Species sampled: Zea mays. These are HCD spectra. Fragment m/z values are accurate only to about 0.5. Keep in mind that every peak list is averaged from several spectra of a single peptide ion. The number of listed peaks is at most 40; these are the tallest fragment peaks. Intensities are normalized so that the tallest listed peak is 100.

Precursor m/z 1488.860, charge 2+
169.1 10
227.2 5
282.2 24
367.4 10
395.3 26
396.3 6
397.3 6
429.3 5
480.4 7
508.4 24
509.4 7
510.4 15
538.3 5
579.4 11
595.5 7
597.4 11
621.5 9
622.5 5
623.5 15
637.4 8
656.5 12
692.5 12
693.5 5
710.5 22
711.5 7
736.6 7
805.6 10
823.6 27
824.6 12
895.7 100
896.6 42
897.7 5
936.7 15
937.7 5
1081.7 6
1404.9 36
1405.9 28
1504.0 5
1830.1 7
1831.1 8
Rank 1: ISLDPALLLPNPSAAVPLLADPAAPLASLR - 0.90
Modified residues: none; Chemical formula: C137H230N34O39; Order not fixed by the main ion series: I1-A6, P10-N11, P12-A15, P17-L19, A20-D21, P22-A24, P25-R30
Interpreted peaks:
895.7  y9+
896.6  y9+ M+1
1404.9  y14+
1405.9  y14+ M+1
823.6  b8+
508.4  b5-H2O+
710.5  b7+
936.7  b9+
656.5  y6+
692.5  b7-H2O+
824.6  b8+ M+1
579.4  b6-H2O+
597.4  b6+
805.6  b8-H2O+
1831.1  y19+ M+1
711.5  b7+ M+1
509.4  b5-H2O+ M+1
1830.1  y19+
1081.7  y11+
1504.0  y15+
937.7  b9+ M+1
693.5  b7-H2O+ M+1